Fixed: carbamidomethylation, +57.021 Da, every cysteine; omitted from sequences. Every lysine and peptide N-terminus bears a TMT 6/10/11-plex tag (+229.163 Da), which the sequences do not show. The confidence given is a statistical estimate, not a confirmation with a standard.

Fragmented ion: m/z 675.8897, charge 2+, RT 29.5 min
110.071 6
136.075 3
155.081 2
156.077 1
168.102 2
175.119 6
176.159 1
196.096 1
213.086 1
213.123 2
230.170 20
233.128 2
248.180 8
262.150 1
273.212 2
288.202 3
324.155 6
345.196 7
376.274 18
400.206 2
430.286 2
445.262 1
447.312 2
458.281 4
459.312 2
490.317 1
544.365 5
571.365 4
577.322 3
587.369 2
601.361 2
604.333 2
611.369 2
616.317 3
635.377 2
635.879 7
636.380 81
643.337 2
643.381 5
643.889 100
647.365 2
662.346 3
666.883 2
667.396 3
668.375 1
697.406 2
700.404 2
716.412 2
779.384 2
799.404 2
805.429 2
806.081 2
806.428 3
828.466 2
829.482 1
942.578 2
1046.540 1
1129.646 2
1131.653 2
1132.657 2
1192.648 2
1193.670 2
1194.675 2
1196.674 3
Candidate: DLIEQM[Oxidation]K
Est. probability: 90%
Chemical formula: C53[13C]8H105N11[15N]2O18S | Mass error: +1.3 ppm | Matched intensity: 45% | Residues whose order the peaks leave open: none
Explained peaks: 230.17 -> whole tag; 345.20 -> b1; 376.27 -> y1; 430.29 -> a2; 458.28 -> b2; 459.31 -> y2-CH4SO; 571.37 -> b3; 587.37 -> y3-CH4SO; 643.89 -> parent-CH4SO 2+; 666.88 -> parent-H2O 2+; 700.40 -> b4; 716.41 -> y4-CH4SO; 828.47 -> b5; 942.58 -> y6-CH4SO

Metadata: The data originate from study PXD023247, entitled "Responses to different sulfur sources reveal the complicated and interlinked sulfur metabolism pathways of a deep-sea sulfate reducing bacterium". Sample organism: Oceanidesulfovibrio marinus. Recorded for this sample: run type: fraction series; strain: CS1; material: cells. Digestion protease: trypsin. Mass spectrometer: Q Exactive Plus. Fragmentation method: HCD.